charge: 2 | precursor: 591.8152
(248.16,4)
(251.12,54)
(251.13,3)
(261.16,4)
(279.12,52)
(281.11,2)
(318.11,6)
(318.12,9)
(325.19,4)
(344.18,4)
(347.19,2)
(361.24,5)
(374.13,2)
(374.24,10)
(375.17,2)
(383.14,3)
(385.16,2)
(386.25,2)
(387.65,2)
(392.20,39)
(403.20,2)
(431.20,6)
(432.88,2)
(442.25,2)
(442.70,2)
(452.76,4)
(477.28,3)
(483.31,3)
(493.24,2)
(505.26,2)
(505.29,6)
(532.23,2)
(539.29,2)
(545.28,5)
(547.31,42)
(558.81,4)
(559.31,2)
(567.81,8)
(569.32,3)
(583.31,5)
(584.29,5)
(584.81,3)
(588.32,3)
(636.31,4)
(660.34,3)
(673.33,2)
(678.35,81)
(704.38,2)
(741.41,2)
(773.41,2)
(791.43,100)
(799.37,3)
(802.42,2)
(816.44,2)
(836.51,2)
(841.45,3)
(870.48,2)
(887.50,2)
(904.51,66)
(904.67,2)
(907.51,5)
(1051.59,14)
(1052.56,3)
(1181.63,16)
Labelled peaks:
y(2): 248.16
y(3): 361.24
y(5): 547.31
y(6): 678.35
y(7): 791.43
y(8): 904.51
y(8)++: 452.76
y(9): 1051.59
b(2): 279.12
b(3): 392.20
b(4): 505.29
b(5): 636.31
y(6)-H2O: 660.34
y(7)-H2O: 773.41
y(8)-NH3: 887.50
a(2): 251.12
p-NH3++: 583.31
FL internal: 261.16
ELT internal: 344.18
FLL internal: 374.24
LMGE internal: 431.20
Best hit: MFLLMGELTK
Certainty: high
Mass error: -2.5 ppm; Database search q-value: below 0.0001; Protein: Uncharacterized protein (Amuc_1426, B2UKX5); Precursor neutral mass: 1181.616 Da

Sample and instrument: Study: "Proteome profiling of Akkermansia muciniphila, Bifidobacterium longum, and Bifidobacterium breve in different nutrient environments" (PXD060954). Origin (species): Akkermansia muciniphila ATCC BAA-835. Sample conditions: strain: ATCC BAA-835; treatment: monoculture; medium: BHI base medium; material: cell pellet; time: 24 h. Enzymatic digestion was performed using trypsin. Measured on timsTOF Pro.